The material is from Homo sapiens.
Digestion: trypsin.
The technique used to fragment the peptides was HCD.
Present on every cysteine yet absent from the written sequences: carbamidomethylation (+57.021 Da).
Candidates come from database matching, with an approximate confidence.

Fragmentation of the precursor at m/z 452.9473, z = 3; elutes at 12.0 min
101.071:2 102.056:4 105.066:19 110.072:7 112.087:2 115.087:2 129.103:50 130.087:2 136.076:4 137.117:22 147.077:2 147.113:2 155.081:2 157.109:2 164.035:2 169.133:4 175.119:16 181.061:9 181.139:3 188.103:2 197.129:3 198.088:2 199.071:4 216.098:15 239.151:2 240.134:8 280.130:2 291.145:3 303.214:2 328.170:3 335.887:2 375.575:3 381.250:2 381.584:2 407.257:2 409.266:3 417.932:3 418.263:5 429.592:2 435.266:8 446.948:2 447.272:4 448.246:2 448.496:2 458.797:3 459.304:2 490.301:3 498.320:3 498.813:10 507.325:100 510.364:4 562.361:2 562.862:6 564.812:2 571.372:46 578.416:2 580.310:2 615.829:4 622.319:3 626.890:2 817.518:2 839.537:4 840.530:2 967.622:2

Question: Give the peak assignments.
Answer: 507.325 y_8++, 571.372 y_9++, 175.119 y_1+, 216.098 b_2+, 498.813 y_8-NH3++, 562.862 y_9-NH3++, 199.071 b_2-NH3+, 169.133 internal-PV-CO, 447.272 prec-NH3+++, 197.129 internal-PV, 409.266 y_6++, 458.797 y_7++, 328.170 internal-PVM, 446.948 prec-H2O+++, 101.071 imm(Q), 381.584 y_9+++ isotope, 188.103 a_2+, 817.518 y_6+, 381.250 y_9+++, 303.214 y_2+, 626.890 y_10-NH3++, 157.109 y_1-H2O+, 112.087 imm(R-NH3), 198.088 b_2-H2O+

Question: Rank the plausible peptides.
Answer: SQKPVMVKRKR
P(correct): 99%